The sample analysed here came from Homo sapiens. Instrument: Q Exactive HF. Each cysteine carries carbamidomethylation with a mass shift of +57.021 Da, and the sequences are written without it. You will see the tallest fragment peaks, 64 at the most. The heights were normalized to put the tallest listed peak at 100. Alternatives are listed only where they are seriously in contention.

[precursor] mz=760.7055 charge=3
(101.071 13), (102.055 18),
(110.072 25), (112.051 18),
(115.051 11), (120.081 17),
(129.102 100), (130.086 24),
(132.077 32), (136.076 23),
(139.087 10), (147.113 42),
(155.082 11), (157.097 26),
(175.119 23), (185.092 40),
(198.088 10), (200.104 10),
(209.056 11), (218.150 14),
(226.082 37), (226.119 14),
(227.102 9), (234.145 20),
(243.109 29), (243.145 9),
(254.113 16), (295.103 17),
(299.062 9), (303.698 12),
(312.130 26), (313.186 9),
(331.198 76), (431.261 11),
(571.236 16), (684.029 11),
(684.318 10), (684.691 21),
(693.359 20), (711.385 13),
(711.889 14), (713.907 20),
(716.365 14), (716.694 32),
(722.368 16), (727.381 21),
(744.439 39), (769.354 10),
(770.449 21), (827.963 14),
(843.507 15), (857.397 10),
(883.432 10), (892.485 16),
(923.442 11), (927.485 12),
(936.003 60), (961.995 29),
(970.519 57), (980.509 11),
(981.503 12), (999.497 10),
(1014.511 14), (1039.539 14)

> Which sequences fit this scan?
NQS[+79.9663]SEDILRDAQVANKNVAK (confidence 90%); alternatively NQSS[+79.9663]EDILRDAQVANKNVAK (confidence 5%)
These differ only in where the modification sits.

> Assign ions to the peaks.
immonium Q at 101.07 | immonium E at 102.06 | y1-H2O at 129.10 | y1-NH3 at 130.09 | y1 at 147.11 | y2 at 218.15 | b2-NH3 at 226.08 | b2 at 243.11 | b3-H3PO4 at 312.13 | y4 at 431.26 | y13²⁺ at 713.91 | y7 at 744.44 | y14²⁺ at 770.45 | y15²⁺ at 827.96 | y8 at 843.51 | y16²⁺ at 892.49 | y17-NH3²⁺ at 927.49 | y17²⁺ at 936.00 | y18-H3PO4²⁺ at 970.52

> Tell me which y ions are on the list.
y1, y2, y4, y7, y8, y13, y14, y15, y16 and y17.